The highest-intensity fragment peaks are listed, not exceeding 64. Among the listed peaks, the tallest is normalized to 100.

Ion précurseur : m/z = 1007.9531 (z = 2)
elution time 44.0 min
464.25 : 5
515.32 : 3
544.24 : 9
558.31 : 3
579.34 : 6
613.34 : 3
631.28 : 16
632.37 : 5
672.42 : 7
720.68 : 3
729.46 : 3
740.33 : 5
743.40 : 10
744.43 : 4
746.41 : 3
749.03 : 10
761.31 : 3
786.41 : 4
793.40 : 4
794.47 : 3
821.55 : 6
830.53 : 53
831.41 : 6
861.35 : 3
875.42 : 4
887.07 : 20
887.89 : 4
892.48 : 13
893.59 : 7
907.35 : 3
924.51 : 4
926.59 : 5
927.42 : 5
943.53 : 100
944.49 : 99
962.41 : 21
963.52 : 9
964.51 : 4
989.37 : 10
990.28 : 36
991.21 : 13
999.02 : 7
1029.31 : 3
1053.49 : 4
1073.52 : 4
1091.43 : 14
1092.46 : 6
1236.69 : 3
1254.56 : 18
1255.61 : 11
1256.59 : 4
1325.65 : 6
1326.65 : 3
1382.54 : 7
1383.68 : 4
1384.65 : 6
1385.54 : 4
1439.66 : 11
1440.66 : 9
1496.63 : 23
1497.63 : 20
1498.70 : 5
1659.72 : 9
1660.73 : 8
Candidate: ELIYGGGAYESEDSPYHK, near certain
Chemical formula: C90H127N21O32; Theoretical neutral mass: 2013.8956 Da; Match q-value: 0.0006; Protein: Alpha-glucosidase (SAMN02745229_02844, A0A1M5ZZ77); Protein positions: 312-329; Species: Butyrivibrio fibrisolvens; Residues the ladder does not order: P15-K18
Ion assignments: y17++ = 943.53, y15++ = 830.53, y14 = 1496.63, y8 = 962.41, y14 iso1 = 1497.63, y16++ = 887.07, y10 = 1254.56, y5 = 631.28, y9 = 1091.43, y10 iso1 = 1255.61, y13 = 1439.66, y14++ = 749.03, b8-H2O = 743.40, y15 = 1659.72, y8 iso1 = 963.52, y13 iso1 = 1440.66, y4 = 544.24, y15 iso1 = 1660.73, prec-H2O++ = 999.02, b7-H2O = 672.42, y12 = 1382.54, b13 = 1384.65, y9 iso1 = 1092.46, y11 = 1325.65, y5 iso1 = 632.37, b13 iso1 = 1385.54, y7 = 875.42, y9-H2O = 1073.52, b10 = 1053.49, b8-H2O iso1 = 744.43, b9 = 924.51, y12 iso1 = 1383.68, y6 = 746.41, b8 = 761.31, y11 iso1 = 1326.65, b5-H2O = 558.31, y5-H2O = 613.34

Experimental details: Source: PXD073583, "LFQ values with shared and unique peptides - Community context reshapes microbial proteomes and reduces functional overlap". Sample details: medium: YCFA medium. Digestion: trypsin. Fragmentation was carried out by CID. Low-resolution MS/MS; allow 0.5 m/z on fragment masses.